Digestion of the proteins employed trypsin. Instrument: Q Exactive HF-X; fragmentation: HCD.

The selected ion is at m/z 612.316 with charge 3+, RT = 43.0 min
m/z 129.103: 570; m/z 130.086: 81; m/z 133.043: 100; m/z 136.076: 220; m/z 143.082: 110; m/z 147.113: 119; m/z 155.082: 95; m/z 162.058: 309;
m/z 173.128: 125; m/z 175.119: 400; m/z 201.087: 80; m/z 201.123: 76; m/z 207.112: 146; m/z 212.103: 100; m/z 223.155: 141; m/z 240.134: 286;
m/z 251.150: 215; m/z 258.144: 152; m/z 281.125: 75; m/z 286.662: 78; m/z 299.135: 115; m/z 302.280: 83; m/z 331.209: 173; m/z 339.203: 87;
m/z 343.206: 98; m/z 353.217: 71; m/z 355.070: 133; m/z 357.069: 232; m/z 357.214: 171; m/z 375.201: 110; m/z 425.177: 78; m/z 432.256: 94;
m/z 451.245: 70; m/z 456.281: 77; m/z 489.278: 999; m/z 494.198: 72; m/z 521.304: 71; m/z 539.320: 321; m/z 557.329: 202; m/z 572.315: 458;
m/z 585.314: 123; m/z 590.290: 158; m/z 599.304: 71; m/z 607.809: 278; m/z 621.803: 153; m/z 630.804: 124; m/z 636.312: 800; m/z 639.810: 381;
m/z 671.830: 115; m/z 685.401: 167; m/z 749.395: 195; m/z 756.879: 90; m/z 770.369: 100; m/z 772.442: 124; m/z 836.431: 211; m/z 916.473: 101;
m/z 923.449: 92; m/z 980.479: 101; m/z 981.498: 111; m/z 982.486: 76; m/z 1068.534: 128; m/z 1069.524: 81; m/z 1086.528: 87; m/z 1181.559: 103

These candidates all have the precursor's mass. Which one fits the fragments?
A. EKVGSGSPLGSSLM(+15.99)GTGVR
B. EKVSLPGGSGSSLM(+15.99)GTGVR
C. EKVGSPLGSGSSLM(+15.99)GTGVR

B, namely EKVSLPGGSGSSLM(+15.99)GTGVR. Matched fragment ions of the b and y series: 13 for A, 16 for B and 13 for C.

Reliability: secure
Labelled peaks: {"175.119": "y1 +R", "331.209": "y3 +GV", "432.256": "y4 +T", "489.278": "y5 +G", "636.312": "y6 +M(+15.99)", "749.395": "y7 +L", "375.201": "y7²⁺", "836.431": "y8 +S", "923.449": "y9 +S", "980.479": "y10 +G", "1181.559": "y13 +GGS", "639.810": "y14²⁺ +P", "258.144": "b2 +EK", "357.214": "b3 +V", "557.329": "b5 +SL", "1086.528": "b12", "572.315": "y6-CH4SO", "685.401": "y7-CH4SO", "607.809": "y14-CH4SO²⁺", "630.804": "y14-H2O²⁺", "240.134": "b2-H2O", "339.203": "b3-H2O", "539.320": "b5-H2O", "981.498": "b11-H2O", "982.486": "b11-NH3", "1068.534": "b12-H2O", "1069.524": "b12-NH3", "155.082": "internal-PG", "173.128": "internal-SL-CO", "201.123": "internal-SL", "212.103": "internal-PGG", "299.135": "internal-PGGS"}